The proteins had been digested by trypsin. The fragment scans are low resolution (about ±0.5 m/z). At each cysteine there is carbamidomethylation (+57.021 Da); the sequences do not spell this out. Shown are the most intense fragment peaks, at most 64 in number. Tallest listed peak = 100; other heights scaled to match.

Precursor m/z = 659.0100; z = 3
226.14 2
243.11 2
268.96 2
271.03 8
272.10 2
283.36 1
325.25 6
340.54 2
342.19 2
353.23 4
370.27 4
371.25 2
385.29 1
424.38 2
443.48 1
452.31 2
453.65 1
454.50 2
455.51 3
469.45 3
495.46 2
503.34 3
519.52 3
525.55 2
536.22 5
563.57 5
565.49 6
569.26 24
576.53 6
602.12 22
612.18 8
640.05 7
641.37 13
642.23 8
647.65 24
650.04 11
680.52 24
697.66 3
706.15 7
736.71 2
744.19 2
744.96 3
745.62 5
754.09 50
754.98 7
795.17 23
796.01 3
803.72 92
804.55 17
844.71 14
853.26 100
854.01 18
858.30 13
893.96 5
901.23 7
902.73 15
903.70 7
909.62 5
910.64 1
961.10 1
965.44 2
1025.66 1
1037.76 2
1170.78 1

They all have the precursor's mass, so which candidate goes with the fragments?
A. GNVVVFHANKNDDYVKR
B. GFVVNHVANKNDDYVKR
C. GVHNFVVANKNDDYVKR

Choose A, GNVVVFHANKNDDYVKR. The matched b and y ions number 20 for A, 14 for B and 14 for C.

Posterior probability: 99%
Matched peaks: a3 at 243.11; b3 at 271.03; b4 at 370.27; y14(3+) at 569.26; y9(2+) at 576.53; y15(3+) at 602.12; y10(2+) at 612.18; y11(2+) or y5 at 680.52; y12(2+) at 754.09; y6 at 795.17; y6+i at 796.01; y13(2+) at 803.72; y14(2+) at 853.26; y15(2+) at 902.73